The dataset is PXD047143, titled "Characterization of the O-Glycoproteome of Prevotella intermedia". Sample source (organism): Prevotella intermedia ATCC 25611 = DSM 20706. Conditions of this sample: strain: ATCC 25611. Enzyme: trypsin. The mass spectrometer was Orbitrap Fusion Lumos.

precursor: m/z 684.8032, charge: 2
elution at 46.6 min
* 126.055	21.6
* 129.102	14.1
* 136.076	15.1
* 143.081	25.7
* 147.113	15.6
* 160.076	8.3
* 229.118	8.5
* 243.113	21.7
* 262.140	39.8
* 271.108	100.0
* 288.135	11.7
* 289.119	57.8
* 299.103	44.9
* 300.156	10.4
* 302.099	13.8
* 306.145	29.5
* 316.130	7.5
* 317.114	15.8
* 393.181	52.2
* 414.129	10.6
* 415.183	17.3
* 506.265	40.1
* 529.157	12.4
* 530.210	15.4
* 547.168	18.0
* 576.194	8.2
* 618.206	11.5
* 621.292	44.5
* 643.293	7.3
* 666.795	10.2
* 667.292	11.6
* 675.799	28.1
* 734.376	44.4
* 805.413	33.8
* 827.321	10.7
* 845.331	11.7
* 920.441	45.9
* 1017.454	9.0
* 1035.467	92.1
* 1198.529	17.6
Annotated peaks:
129.102 → y1-H2O
136.076 → Y immonium
143.081 → a1
147.113 → y1
229.118 → int LD
262.140 → y2
300.156 → int DAL
302.099 → int DDA
306.145 → a2
316.130 → b2-H2O
317.114 → b2-NH3
393.181 → y3
415.183 → int DDAL
506.265 → y4
547.168 → b4-NH3
618.206 → b5-NH3
621.292 → y5
675.799 → p-H2O++
734.376 → y6
805.413 → y7
845.331 → b7-H2O
920.441 → y8
1017.454 → y9-H2O
1035.467 → y9
1198.529 → y10
Possible sequences:
1. (ac)-QYDDALDIMDK [very low, 35%]
2. something else [moderate, 65%]